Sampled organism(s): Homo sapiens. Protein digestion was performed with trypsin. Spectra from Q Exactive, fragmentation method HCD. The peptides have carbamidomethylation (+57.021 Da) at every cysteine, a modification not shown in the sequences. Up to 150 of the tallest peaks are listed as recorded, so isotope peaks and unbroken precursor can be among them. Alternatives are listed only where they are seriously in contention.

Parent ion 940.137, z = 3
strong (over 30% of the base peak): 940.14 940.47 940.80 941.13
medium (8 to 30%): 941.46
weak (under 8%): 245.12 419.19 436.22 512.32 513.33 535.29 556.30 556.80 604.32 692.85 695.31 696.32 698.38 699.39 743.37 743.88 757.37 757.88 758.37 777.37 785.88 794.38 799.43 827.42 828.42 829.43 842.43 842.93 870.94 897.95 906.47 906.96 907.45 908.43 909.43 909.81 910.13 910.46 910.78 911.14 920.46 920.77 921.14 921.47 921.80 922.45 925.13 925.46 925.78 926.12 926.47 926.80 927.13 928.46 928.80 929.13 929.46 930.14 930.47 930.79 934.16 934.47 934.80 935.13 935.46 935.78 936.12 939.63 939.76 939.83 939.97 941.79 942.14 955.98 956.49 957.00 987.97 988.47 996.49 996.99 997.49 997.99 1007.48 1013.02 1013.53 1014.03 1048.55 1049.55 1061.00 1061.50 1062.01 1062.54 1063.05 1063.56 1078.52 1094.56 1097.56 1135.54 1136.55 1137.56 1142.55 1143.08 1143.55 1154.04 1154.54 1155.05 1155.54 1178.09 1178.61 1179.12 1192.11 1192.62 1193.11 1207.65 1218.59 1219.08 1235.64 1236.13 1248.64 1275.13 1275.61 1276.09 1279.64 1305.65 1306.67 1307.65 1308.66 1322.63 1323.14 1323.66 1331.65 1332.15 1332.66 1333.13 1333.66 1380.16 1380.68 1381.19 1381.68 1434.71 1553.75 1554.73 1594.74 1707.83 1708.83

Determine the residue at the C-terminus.
Arginine, written R.

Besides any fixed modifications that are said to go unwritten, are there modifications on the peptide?
Negative.

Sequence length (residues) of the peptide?
The peptide is 25 residues long.

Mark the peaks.
mz,ion
436.22,y4
535.29,y5 +V
695.31,y6 +C
794.38,y7 +V
908.43,y8 +N
1007.48,y9 +V
1078.52,y10 +A
1135.54,y11 +G
1248.64,y12 +I
1305.65,y13 +G
1434.71,y14 +E
1594.74,y15 +C
1707.83,y16 +L
996.49,y18²⁺ +QR
1061.00,y19²⁺ +E
1154.04,y21²⁺ +GE
1218.59,y22²⁺ +E
1275.13,y23²⁺ +L
1331.65,y24²⁺ +L
512.32,b4
698.38,b6 +GE
827.42,b7 +E
556.30,b9²⁺ +QR
692.85,b11²⁺ +LC
757.37,b12²⁺ +E
785.88,b13²⁺ +G
842.43,b14²⁺ +I
870.94,b15²⁺ +G
906.47,b16²⁺ +A
955.98,b17²⁺ +V
1013.02,b18²⁺ +N
1062.54,b19²⁺ +V
1142.55,b20²⁺ +C
1192.11,b21²⁺ +V
1322.63,b24²⁺ +SSS
245.12,y2-NH3
419.19,y4-NH3
777.37,y7-NH3
987.97,y18-NH3²⁺
1094.56,b9-NH3
1207.65,b10-NH3
604.32,b10-NH3²⁺
1553.75,b13-NH3
897.95,b16-NH3²⁺
799.43,a7
934.47,precursor-NH3³⁺
940.14,precursor³⁺
513.33,b4 isotope
556.80,b9²⁺ isotope
699.39,b6 isotope
757.88,b12²⁺ isotope
828.42,b7 isotope
829.43,b7 2nd isotope
909.43,y8 isotope
934.80,precursor-NH3³⁺ isotope
935.13,precursor-NH3³⁺ 2nd isotope
935.46,precursor-NH3³⁺ 3rd isotope
940.47,precursor³⁺ isotope
940.80,precursor³⁺ 2nd isotope
941.13,precursor³⁺ 3rd isotope
956.49,b17²⁺ isotope
957.00,b17²⁺ 2nd isotope
988.47,y18-NH3²⁺ isotope
996.99,y18²⁺ isotope
997.49,y18²⁺ 2nd isotope
997.99,y18²⁺ 3rd isotope
1013.53,b18²⁺ isotope
1014.03,b18²⁺ 2nd isotope
1061.50,y19²⁺ isotope
1136.55,y11 isotope
1154.54,y21²⁺ isotope
1155.05,y21²⁺ 2nd isotope
1323.14,b24²⁺ isotope
1332.15,y24²⁺ isotope
1332.66,y24²⁺ 2nd isotope
1708.83,y16 isotope

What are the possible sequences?
RLLEGEEQRLCEGIGAVNVCVSSSR (0.99)

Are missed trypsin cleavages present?
2, located after R1 and R9.

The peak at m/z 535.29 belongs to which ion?
At m/z 535.29: y5, corresponding to the last 5 residues (VSSSR), charge 1+.

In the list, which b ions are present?
b4, b6, b7, b9, b11, b12, b13, b14, b15, b16, b17, b18, b19, b20, b21 and b24.

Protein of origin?
Keratin, type II cuticular Hb1 (KRT81, Q14533), residues 408 to 432.